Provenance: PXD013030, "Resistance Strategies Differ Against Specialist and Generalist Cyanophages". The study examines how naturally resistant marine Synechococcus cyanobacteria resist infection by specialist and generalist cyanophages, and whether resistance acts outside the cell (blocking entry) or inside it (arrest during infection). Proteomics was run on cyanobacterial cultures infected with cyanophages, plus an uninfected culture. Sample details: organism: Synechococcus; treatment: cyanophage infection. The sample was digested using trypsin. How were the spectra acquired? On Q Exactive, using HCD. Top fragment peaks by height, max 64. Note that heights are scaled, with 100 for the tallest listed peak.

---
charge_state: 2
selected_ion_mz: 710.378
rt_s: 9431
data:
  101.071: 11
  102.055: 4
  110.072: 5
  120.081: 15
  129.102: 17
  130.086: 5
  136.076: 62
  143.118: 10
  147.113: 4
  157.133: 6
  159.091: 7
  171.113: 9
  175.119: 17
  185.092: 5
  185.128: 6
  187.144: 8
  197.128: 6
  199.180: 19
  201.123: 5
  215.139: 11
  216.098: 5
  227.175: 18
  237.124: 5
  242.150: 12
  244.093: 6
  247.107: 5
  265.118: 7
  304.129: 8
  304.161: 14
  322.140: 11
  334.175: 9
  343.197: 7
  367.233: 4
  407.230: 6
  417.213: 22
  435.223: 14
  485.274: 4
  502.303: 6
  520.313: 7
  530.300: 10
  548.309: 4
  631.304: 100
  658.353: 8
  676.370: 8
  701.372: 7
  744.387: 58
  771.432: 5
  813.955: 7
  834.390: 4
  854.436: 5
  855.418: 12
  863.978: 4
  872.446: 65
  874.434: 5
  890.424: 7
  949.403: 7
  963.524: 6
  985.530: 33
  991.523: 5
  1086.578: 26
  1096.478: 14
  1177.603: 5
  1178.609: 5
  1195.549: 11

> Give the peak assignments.
175.12: y_1 +R, 304.16: y_2 +E, 631.30: y_5 +PTE, 744.39: y_6 +L, 872.45: y_7 +Q, 985.53: y_8 +L, 1086.58: y_9 +T, 171.11: b_2 +LG, 334.18: b_3 +Y, 435.22: b_4 +T, 548.31: b_5 +L, 676.37: b_6 +Q, 854.44: y_7-H2O, 855.42: y_7-NH3, 417.21: b_4-H2O, 530.30: b_5-H2O, 658.35: b_6-H2O, 771.43: b_7-H2O, 143.12: a_2, 407.23: a_4, 520.31: a_5, 701.37: p-H2O++, 187.14: int TL-CO, 197.13: int TL-H2O, 215.14: int TL, 237.12: int YT-CO, 242.15: int LQ, 247.11: int YT-H2O, 265.12: int YT, 304.13: int GYT-H2O, 322.14: int GYT, 343.20: int TLQ, 101.07: immonium Q, 102.06: immonium E, 136.08: immonium Y

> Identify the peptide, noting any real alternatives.
LGYTLQLPTEER
Confidence: 99%
Next best: none close